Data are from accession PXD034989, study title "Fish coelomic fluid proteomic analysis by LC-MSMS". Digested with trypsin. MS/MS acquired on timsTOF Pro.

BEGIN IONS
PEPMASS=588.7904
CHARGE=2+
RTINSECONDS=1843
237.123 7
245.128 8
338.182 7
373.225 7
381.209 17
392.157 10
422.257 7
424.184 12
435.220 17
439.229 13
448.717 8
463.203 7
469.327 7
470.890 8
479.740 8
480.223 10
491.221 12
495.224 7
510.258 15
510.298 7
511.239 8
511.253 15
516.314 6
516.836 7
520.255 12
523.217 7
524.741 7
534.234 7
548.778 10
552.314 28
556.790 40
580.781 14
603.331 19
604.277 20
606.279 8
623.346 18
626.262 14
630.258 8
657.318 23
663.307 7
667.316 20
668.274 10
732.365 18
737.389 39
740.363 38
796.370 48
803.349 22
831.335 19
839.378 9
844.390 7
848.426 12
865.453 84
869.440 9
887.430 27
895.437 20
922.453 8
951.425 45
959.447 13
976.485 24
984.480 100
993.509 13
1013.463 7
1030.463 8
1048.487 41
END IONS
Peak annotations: y3 +YAK = 381.209; y4 +E = 510.258; y5 +F = 657.318; y7 +FM(+15.99) = 951.425; y8 +P = 1048.487; y8(2+) = 524.741; b3 +KPF = 373.225; b4 +M(+15.99) = 520.255; b5 +F = 667.316; b6 +E = 796.370; b7 +Y = 959.447; b7(2+) = 480.223; b8 +A = 1030.463; y6-CH4SO = 740.363; y7-CH4SO = 887.430; y8-CH4SO = 984.480; b5-CH4SO = 603.331; b6-CH4SO = 732.365; b7-CH4SO = 895.437; b8-NH3 = 1013.463; p-CH4SO(2+) = 556.790; int(PFM(+15.99)FE) = 668.274; int(PFM(+15.99)FEY) = 831.335
Candidates, best first:
1) KPFM(+15.99)FEYAK - confident
PTMs: oxidation on M4
Elemental formula: C57H81N11O14S
Explained intensity: 51%
Bond coverage: 8 of 8